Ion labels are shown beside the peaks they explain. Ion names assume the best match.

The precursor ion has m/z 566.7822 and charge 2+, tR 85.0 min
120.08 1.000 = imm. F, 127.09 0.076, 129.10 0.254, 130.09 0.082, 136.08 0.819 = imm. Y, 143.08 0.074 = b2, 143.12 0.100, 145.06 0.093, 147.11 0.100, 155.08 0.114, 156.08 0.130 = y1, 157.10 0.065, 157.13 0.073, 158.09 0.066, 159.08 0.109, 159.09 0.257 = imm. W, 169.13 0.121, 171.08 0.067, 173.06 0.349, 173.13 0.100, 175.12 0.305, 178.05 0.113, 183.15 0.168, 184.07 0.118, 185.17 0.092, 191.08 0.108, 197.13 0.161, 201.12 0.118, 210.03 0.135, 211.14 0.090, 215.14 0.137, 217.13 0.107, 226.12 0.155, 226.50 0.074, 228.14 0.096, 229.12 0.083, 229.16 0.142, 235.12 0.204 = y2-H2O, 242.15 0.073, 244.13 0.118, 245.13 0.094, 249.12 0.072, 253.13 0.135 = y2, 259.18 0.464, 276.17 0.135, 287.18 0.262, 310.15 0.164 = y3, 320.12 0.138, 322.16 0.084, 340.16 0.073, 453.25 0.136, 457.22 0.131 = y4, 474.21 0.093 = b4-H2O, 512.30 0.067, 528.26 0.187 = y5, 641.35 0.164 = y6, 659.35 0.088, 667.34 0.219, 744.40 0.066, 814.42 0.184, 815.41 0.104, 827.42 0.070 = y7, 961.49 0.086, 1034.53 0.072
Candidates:
1. AAYWIAFGPH	confident
Monoisotopic mass: 1131.5502 Da
Backbone bonds with an ion: 8 of 9
Observed mass: 1131.550 Da
Termini: one end was not made by the enzyme

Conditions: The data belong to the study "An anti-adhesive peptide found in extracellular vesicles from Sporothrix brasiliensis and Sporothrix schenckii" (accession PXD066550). Organism of origin: Sporothrix sp. The sample was digested using trypsin. Note that the data were acquired on Orbitrap Exploris 480 with HCD fragmentation.